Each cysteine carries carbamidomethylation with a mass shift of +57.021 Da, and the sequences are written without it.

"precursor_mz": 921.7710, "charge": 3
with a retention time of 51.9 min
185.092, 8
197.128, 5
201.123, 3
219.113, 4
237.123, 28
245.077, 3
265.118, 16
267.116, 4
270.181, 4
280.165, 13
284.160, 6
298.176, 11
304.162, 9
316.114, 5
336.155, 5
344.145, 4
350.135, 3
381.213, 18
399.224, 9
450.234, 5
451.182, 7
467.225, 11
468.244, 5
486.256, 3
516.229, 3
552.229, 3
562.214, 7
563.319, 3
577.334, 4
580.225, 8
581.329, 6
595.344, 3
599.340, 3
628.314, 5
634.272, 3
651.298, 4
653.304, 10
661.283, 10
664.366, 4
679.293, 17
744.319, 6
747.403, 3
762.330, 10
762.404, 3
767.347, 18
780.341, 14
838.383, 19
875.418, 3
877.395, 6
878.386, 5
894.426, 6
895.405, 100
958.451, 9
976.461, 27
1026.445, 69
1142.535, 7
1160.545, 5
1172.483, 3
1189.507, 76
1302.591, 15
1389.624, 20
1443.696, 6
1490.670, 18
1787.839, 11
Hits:
1. TYADEVTPVPSITSLYMGANWYER, probability 0.99
Chemical formula: C125H183N29O40S
Calculated monoisotopic mass: 2762.2898 Da
Matched intensity: 91%
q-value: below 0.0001
Source protein: NADH-ubiquinone oxidoreductase 30.4 kDa subunit-like protein (CTHT_0043400, G0S8U1)
Protein positions: 169-192
Fragment matches:
185.092, 8 internal PS
197.128, 5 internal PV
201.123, 3 internal VT
219.113, 4 unknown
237.123, 28 a2
245.077, 3 internal DE
265.118, 16 b2
267.116, 4 unknown
270.181, 4 unknown
280.165, 13 internal VTP-H2O
284.160, 6 internal VPS
298.176, 11 internal VTP
304.162, 9 y2
316.114, 5 internal ADE
336.155, 5 b3
344.145, 4 internal DEV
350.135, 3 internal YAD
381.213, 18 internal PVPS
399.224, 9 internal PSIT
450.234, 5 unknown
451.182, 7 b4
467.225, 11 y3
468.244, 5 unknown
486.256, 3 internal PSITS
516.229, 3 unknown
552.229, 3 a5
562.214, 7 b5-H2O
563.319, 3 unknown
577.334, 4 unknown
580.225, 8 b5
581.329, 6 unknown
595.344, 3 internal PVPSIT
599.340, 3 internal PSITSL
628.314, 5 unknown
634.272, 3 unknown
651.298, 4 a6
653.304, 10 y4
661.283, 10 b6-H2O
664.366, 4 unknown
679.293, 17 b6
744.319, 6 unknown
747.403, 3 unknown
762.330, 10 b7-H2O
762.404, 3 unknown
767.347, 18 y5
780.341, 14 b7
838.383, 19 y6
875.418, 3 unknown
877.395, 6 b8
878.386, 5 y7-NH3
894.426, 6 y15 2+
895.405, 100 y7
958.451, 9 b9-H2O
976.461, 27 b9
1026.445, 69 y8
1142.535, 7 b11-H2O
1160.545, 5 b11
1172.483, 3 y9-NH3
1189.507, 76 y9
1302.591, 15 y10
1389.624, 20 y11
1443.696, 6 b14-H2O
1490.670, 18 y12
1787.839, 11 y15

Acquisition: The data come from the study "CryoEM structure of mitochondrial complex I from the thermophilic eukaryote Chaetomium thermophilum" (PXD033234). Organism(s): Thermochaetoides thermophila. Purified complex I reduced with TCEP, alkylated with IAA, digested on S-Trap, C18 desalted; nanoLC on 50 cm C18 column, 45 min gradient, Orbitrap Fusion Lumos data-dependent HCD. Sample conditions: material: purified mitochondrial complex I. Proteins were digested with trypsin. Instrument: Orbitrap Fusion Lumos; fragmentation: HCD.